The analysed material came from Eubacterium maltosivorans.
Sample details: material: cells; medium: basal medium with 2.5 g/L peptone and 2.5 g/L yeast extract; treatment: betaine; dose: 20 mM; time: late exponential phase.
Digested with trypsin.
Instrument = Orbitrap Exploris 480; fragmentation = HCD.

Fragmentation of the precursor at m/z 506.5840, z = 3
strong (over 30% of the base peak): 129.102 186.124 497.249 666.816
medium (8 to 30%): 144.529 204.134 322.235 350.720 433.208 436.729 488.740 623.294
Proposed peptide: GKSGSNDAHAEFLGK (90%)
Formula: C64H100N20O23
Calculated monoisotopic mass: 1516.7270 Da
Precursor mass error: +2.1 ppm
Cleavages seen: 4 of 14
Measured neutral mass: 1516.730 Da
Residues the ladder does not order: G1-K2, G4-D7, A8-L13, G14-K15
Peak annotations: 204.134: y2, 436.729: y8^2, 623.294: y12^2, 666.816: y13^2, 186.124: b2, 129.102: y1-H2O